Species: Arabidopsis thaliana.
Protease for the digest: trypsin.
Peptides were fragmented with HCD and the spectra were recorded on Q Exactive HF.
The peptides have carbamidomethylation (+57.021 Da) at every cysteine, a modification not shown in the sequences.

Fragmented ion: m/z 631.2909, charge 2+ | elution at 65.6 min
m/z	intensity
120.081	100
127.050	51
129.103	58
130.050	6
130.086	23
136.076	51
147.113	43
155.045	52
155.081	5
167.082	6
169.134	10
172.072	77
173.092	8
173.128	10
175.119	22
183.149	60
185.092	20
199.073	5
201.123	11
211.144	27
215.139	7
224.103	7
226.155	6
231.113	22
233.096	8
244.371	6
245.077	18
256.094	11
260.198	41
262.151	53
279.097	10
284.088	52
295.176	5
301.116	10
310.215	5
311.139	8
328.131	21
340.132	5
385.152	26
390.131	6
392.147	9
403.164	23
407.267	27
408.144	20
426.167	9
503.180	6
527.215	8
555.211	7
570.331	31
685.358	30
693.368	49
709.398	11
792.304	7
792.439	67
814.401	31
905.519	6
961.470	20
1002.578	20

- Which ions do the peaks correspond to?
  120.081 Imm-F, 129.103 y1-H2O, 130.086 y1-NH3, 136.076 Imm-Y, 147.113 y1, 155.045 b2-NH3, 172.072 b2, 245.077 int ED, 260.198 y2, 279.097 int DY, 284.088 b3-NH3, 301.116 b3, 311.139 int YF, 390.131 int EDY-H2O, 392.147 int FED, 407.267 y3, 408.144 int EDY, 426.167 int DYF, 555.211 int FEDY, 570.331 y4, 685.358 y5, 814.401 y6, 961.470 y7

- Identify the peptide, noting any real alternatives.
  GNEFEDYFLK 99%